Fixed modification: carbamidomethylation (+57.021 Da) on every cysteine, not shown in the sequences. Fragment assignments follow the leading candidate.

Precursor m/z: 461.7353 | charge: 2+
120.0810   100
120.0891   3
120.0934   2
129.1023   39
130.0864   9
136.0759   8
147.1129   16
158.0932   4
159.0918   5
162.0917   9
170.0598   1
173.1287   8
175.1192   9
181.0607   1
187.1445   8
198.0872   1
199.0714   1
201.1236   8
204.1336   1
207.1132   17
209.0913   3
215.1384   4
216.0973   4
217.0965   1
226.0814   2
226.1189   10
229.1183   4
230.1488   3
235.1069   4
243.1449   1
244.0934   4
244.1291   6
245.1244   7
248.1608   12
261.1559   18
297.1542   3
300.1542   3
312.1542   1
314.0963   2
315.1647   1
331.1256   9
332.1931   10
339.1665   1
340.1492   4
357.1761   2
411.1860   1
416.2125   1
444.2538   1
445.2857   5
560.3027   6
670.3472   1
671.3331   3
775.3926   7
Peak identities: y(1) +K at 147.1129 | y(2) +N at 261.1559 | y(3) +A at 332.1931 | y(4) +L at 445.2857 | y(5) +D at 560.3027 | y(7) +SQ at 775.3926 | b(2) +FS at 235.1069 | y(1)-18 at 129.1023 | y(1)-17 at 130.0864 | y(2)-18 at 243.1449 | y(2)-17 at 244.1291 | y(3)-17 at 315.1647 | y(6)-18 at 670.3472 | y(6)-17 at 671.3331 | b(2)-18 at 217.0965 | a(2) at 207.1132 | internal-SQ-18 at 198.0872 | internal-DL-28 at 201.1236 | internal-SQ at 216.0973 | internal-DL at 229.1183 | internal-QD at 244.0934 | internal-DLA at 300.1542 | internal-SQD at 331.1256 | internal-QDL at 357.1761 | imm F at 120.0810
Candidates, best first:
- FSQDLANK | confident
Mods: none
Chemical formula: C40H63N11O14
Monoisotopic mass: 921.4556 Da
Matched intensity: 71%
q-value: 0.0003
Species: Treponema denticola
Observed mass: 921.456 Da
Stretches of unproven order: none

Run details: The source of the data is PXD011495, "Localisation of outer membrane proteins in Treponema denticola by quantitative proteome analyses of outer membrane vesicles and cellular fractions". Sample: Treponema denticola ATCC 35405. Recorded for this sample: strain: ATCC 35405. The proteins underwent trypsin digestion. MS/MS on Q Exactive, fragmentation by HCD.